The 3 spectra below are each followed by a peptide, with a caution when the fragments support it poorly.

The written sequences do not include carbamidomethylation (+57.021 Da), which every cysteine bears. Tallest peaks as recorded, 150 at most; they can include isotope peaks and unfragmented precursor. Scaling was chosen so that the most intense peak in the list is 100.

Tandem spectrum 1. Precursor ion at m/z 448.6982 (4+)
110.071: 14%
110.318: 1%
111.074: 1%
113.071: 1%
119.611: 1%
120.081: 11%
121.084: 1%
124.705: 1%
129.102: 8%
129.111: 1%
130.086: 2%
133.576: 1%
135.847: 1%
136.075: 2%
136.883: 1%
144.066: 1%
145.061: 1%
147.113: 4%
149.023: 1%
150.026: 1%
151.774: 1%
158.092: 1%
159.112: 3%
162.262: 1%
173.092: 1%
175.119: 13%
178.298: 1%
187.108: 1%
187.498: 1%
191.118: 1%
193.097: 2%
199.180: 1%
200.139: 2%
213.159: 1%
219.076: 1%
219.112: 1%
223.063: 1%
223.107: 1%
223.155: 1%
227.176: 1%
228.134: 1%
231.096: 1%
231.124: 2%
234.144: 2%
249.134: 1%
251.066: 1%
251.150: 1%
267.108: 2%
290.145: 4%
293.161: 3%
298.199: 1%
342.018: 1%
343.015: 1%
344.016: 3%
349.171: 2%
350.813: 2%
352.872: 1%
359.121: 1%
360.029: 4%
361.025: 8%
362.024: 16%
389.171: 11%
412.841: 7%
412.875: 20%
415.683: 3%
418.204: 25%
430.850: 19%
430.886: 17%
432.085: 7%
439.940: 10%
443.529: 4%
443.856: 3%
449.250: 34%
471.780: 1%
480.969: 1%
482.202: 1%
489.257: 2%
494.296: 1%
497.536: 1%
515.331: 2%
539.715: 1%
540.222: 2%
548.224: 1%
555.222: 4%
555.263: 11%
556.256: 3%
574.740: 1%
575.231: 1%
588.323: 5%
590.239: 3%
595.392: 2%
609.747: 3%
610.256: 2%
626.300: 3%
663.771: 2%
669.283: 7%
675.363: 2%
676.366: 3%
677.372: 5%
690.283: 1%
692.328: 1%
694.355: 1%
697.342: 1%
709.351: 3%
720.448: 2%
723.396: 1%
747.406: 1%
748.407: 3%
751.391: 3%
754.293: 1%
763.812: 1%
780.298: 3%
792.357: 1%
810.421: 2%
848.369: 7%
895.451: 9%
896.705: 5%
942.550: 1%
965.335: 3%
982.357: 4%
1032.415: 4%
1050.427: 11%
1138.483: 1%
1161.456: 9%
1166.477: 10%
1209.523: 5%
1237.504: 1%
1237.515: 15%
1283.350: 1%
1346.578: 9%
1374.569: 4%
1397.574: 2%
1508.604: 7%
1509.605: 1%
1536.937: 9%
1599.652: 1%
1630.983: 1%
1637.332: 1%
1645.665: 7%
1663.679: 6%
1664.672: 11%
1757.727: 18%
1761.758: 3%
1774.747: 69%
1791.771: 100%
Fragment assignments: 175.12 y1 +R; 290.15 y2 +D; 418.20 y3 +Q; 555.26 y4 +H; 626.30 y5 +A; 697.34 y6 +A; 349.17 y6++; 810.42 y7 +L; 482.20 y8++ +D(ca); 1050.43 y9 +S; 350.81 y9+++; 590.24 y10++ +E; 663.77 y11++ +F; 1397.57 y12 +A; 763.81 y13++ +E; 1663.68 y14 +H; 982.36 b8; 548.22 b9++ +L; 1166.48 b10 +A; 1237.52 b11 +A; 1374.57 b12 +H; 158.09 y1-NH3; 1032.42 y9-H2O; 1161.46 y10-H2O; 690.28 y12-H2O++; 1508.60 y13-H2O; 1645.67 y14-H2O; 249.13 b2-NH3; 965.34 b8-NH3; 539.72 b9-NH3++; 574.74 b10-H2O++; 575.23 b10-NH3++; 610.26 b11-H2O++; 1599.65 b14-H2O; 1138.48 a10; 1209.52 a11; 1346.58 a12; 1791.77 prec; 110.07 imm. H; 120.08 imm. F; 111.07 imm. H isotope; 121.08 imm. F isotope; 1509.61 y13-H2O isotope; 1664.67 y14 isotope
Candidate: KHEAFESDLAAHQDR with a calcium ion in place of two protons (+37.947 Da) (unlocalised)
Confidence in the match: 0.90
Not ruled out: none found
Measured neutral mass: 1790.764 Da

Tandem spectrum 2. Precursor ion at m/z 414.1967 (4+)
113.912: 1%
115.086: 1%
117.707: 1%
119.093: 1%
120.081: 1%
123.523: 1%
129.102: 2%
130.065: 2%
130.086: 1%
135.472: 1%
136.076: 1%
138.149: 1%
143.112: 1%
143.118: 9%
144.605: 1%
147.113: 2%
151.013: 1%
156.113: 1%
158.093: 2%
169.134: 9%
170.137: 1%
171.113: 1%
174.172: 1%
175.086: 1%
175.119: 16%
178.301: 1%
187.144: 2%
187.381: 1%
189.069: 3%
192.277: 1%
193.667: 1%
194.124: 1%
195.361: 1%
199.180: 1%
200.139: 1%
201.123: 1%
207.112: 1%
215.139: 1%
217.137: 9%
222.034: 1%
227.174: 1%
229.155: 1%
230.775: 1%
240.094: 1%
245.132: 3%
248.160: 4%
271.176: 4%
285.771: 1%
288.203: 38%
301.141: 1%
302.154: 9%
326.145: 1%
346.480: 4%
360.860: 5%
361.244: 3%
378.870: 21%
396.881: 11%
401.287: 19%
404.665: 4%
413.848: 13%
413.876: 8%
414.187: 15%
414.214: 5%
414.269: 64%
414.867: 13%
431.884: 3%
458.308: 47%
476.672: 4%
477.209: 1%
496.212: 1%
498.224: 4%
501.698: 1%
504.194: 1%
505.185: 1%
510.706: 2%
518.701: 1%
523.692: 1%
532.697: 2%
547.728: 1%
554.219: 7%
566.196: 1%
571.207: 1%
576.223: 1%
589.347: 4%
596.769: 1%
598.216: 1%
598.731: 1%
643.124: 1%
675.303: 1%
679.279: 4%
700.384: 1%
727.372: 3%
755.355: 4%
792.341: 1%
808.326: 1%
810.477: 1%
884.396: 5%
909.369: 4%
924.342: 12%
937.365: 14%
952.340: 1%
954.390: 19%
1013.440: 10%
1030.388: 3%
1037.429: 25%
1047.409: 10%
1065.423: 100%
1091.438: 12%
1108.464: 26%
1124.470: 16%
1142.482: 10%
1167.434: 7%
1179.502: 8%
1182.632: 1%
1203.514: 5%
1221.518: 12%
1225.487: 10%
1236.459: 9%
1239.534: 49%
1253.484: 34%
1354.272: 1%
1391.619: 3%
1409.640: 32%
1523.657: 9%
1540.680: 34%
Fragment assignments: 175.12 y1 +R; 288.20 y2 +L; 144.61 y2++; 401.29 y3 +L; 458.31 y4 +G; 589.35 y5 +M; 1013.44 y8 +E(ca)EQ; 1142.48 y9 +E; 1239.53 y10 +P; 1409.64 y12 +GI; 1540.68 y13 +M; 245.13 b2 +IM; 302.15 b3 +G; 808.33 b7; 937.37 b8 +E; 1065.42 b9 +Q; 1253.48 b11 +MG; 158.09 y1-NH3; 271.18 y2-NH3; 700.38 y6-NH3; 1124.47 y9-H2O; 1221.52 y10-H2O; 1391.62 y12-H2O; 1523.66 y13-NH3; 1047.41 b9-H2O; 1236.46 b11-NH3; 217.14 a2; 909.37 a8; 1037.43 a9; 1225.49 a11; 143.12 int(GI-CO); 171.11 int(GI); 189.07 int(MG); 199.18 int(LL-CO); 227.17 int(LL)
Candidate: IMGIPEEEQMGLLR, carrying a calcium ion in place of two protons (+37.947 Da) at an undetermined site
Confidence in the match: 0.90
Not ruled out: none found
Measured neutral mass: 1652.758 Da

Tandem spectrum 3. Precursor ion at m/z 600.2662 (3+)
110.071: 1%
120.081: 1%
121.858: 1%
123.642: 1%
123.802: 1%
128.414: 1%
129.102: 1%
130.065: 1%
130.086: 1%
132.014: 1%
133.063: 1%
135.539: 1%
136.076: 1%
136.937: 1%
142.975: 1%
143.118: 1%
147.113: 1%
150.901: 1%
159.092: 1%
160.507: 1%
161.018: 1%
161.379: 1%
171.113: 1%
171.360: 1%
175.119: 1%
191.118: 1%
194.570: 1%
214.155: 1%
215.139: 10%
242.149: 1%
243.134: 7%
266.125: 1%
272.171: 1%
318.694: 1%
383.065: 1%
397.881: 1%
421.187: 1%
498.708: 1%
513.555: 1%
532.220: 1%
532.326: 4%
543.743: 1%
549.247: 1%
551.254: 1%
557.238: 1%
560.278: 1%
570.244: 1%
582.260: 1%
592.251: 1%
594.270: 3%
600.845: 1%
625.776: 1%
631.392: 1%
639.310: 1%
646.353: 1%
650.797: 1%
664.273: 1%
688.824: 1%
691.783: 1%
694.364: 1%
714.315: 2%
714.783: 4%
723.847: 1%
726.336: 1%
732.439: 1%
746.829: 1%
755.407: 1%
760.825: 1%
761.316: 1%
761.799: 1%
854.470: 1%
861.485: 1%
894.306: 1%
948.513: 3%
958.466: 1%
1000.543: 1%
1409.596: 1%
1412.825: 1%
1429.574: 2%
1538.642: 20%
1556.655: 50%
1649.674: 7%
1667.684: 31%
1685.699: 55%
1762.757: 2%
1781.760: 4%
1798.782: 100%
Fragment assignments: none
Candidate: no peptide assigned
Measured neutral mass: 1797.777 Da

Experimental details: The material is from Homo sapiens. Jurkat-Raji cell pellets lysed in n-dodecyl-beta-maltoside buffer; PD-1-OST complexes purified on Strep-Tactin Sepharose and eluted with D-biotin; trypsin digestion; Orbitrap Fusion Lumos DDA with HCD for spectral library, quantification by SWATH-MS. Digestion was done with trypsin. Acquired on Orbitrap Fusion Lumos. The peak lists were processed by MaxQuant, which moves fragments of known charge to their 1+ m/z.